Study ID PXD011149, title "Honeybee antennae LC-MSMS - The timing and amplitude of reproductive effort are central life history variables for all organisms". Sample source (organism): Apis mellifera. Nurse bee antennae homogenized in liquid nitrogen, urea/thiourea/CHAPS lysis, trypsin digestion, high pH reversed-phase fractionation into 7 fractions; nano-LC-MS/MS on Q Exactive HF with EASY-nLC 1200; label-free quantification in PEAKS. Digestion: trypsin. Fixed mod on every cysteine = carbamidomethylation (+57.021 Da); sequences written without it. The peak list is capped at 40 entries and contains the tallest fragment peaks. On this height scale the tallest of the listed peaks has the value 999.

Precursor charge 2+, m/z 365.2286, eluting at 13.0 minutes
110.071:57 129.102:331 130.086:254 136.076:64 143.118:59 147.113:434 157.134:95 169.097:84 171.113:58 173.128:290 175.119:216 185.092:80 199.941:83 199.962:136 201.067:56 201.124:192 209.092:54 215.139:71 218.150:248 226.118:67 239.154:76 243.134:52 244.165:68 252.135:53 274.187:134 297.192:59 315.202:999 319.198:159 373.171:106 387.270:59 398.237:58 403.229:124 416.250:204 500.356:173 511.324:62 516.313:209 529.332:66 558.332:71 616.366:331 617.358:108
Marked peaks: 147.113 y1 +K | 218.150 y2 +A | 315.202 y3 +P | 416.250 y4 +T | 529.332 y5 +L | 616.366 y6 +S | 201.124 b2 +LS | 129.102 y1-18 | 130.086 y1-17 | 297.192 y3-18 | 398.237 y4-18 | 511.324 y5-18 | 173.128 a2 | 169.097 internal PA | 215.139 internal LT
Best hit: LSLTPAK 99%
Modified residues: none | Calculated monoisotopic mass: 728.4432 Da | Intensity explained: 60% | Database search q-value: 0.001 | Protein's organism: Apis mellifera | Observed mass: 728.443 Da